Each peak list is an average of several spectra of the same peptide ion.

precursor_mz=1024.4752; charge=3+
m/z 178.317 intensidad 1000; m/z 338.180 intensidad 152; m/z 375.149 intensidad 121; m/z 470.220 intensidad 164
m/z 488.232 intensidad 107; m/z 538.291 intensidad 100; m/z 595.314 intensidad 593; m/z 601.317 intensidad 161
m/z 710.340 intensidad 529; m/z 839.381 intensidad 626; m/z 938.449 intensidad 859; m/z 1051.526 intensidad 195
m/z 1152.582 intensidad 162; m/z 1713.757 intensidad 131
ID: ASDTLLAGGTMNNLGGEDSDTIVEN[Deamidated]GSIYR
Chance of being right: 90%
Modified residues: deamidation on N25
Elemental formula: C126H203N35O52S
Theoretical neutral mass: 3070.4037 Da
Explained intensity: 77%
Taxon: Escherichia coli
Residues the ladder does not order: A1-T4, A7-D20, S27-I28, Y29-R30
Fragment matches: 338.180 (y_2); 375.149 (b_4); 470.220 (b_5-H2O); 488.232 (b_5); 538.291 (y_4); 595.314 (y_5); 601.317 (b_6); 710.340 (y_6); 839.381 (y_7); 938.449 (y_8); 1051.526 (y_9); 1152.582 (y_10)

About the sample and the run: The sample derives from Escherichia coli. The experiment used HCD for fragmentation.